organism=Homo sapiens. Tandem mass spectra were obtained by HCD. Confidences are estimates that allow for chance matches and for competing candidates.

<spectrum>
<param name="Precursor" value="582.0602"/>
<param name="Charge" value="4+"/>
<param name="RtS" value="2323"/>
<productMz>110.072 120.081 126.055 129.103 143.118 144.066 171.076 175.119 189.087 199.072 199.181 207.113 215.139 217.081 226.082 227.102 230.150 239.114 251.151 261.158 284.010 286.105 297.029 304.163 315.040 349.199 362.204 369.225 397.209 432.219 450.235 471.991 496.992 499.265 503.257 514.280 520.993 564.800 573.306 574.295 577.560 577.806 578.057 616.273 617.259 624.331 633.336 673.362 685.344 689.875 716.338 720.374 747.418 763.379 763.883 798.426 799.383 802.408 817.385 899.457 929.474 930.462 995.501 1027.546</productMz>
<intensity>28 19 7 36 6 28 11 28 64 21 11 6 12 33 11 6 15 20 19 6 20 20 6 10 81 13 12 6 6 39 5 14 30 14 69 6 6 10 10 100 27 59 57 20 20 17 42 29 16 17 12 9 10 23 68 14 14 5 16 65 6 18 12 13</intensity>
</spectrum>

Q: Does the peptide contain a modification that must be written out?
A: None.

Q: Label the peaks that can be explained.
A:
175.12 → y1
304.16 → y2
432.22 → y3
503.26 → y4
574.30 → y5
673.36 → y6
802.41 → y7
899.46 → y8
450.24 → y8^2
1027.55 → y9
514.28 → y9^2
564.80 → y10^2
633.34 → y11^2
689.88 → y12^2
624.33 → y11-H2O^2
226.08 → b2-H2O
616.27 → b5-H2O
617.26 → b5-NH3
929.47 → b8-H2O
930.46 → b8-NH3
577.56 → parent-H2O^4
577.81 → parent-NH3^4
215.14 → TL internal
227.10 → PE internal
230.15 → TK internal
239.11 → HT internal
251.15 → LH internal
397.21 → PEVA internal
110.07 → imm H
120.08 → imm F
578.06 → parent-NH3^4+i

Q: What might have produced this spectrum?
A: QDKFDVTLLHTKPEVAAQER
Probability: 99%

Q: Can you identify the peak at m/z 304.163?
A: Ion y2 is the peak at m/z 304.163: the last 2 residues (ER), charge 1+.

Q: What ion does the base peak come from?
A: The peak at m/z 574.295 belongs to y5, i.e. the last 5 residues (AAQER), charge 1+.

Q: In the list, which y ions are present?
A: y1, y2, y3, y4, y5, y6, y7, y8, y9, y10, y11 and y12.